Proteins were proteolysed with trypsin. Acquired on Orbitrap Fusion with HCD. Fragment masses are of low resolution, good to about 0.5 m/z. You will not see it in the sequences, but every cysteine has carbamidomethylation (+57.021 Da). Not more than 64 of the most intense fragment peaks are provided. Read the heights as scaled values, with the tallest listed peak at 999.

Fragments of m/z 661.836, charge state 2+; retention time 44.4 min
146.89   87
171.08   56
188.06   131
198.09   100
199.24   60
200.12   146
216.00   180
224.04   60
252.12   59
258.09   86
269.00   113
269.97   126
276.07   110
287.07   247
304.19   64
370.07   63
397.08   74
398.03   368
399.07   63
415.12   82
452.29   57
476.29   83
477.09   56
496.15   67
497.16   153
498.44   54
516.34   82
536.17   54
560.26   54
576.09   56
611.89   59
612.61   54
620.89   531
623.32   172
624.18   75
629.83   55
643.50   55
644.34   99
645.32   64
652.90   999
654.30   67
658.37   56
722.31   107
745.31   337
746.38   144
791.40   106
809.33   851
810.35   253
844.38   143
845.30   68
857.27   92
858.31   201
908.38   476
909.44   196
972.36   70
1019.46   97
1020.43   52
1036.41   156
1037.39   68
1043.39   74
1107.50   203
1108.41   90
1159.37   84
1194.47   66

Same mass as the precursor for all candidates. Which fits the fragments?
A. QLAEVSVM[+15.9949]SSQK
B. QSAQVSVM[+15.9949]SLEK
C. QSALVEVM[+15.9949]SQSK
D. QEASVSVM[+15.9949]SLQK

It is B, QSAQVSVM[+15.9949]SLEK.

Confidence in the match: very high
Annotated peaks: 276.07: y2; 476.29: y4; 623.32: y5; 722.31: y6; 809.33: y7; 908.38: y8; 1036.41: y9; 1107.50: y10; 1194.47: y11; 216.00: b2; 287.07: b3; 415.12: b4; 258.09: y2-H2O; 791.40: y7-H2O; 198.09: b2-H2O; 269.00: b3-H2O; 269.97: b3-NH3; 397.08: b4-H2O; 398.03: b4-NH3; 496.15: b5-H2O; 497.16: b5-NH3; 1159.37: b11-NH3; 188.06: a2; 1019.46: y9-NH3 or a10; 652.90: parent-H2O^2; 399.07: b4-NH3 isotope; 624.18: y5 isotope; 810.35: y7 isotope; 909.44: y8 isotope; 1037.39: y9 isotope; 1108.41: y10 isotope